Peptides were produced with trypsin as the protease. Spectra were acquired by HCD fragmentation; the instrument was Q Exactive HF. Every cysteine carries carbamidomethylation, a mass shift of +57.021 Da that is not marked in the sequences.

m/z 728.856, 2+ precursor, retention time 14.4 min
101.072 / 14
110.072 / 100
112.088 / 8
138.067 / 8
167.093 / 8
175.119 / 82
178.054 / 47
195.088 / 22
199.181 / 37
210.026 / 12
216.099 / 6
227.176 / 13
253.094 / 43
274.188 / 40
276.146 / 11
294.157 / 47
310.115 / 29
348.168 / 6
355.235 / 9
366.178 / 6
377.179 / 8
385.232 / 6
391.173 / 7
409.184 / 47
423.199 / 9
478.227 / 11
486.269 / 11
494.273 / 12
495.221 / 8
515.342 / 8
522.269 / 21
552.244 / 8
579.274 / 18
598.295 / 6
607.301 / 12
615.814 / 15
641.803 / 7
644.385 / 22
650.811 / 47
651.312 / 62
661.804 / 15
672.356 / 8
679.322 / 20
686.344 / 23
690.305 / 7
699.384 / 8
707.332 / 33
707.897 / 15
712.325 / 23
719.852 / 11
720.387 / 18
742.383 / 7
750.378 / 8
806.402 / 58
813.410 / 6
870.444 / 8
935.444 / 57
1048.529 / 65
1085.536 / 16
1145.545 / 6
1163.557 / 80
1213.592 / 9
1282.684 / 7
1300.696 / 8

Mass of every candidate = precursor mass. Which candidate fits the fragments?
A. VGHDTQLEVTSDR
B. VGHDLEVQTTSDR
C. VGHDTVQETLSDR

Answer: B
Series b and y, matched ions: 10 for A, 17 for B and 9 for C.

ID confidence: 99%
Identified fragments:
  175.119 y1 +R
  377.179 y3 +SD
  478.227 y4 +T
  579.274 y5 +T
  707.332 y6 +Q
  806.402 y7 +V
  935.444 y8 +E
  1048.529 y9 +L
  1163.557 y10 +D
  650.811 y11^2 +H
  679.322 y12^2 +G
  294.157 b3 +VGH
  409.184 b4 +D
  522.269 b5 +L
  651.312 b6 +E
  750.378 b7 +V
  641.803 b12^2
  690.305 y6-17
  1145.545 y10-18
  276.146 b3-18
  391.173 b4-18
  494.273 a5
  719.852 p-18^2
  167.093 int. GH-28
  195.088 int. GH
  253.094 int. HD
  310.115 int. GHD
  366.178 int. HDL
  423.199 int. GHDL
  495.221 int. HDLE
  101.072 imm. Q
  110.072 imm. H
  112.088 imm. R-17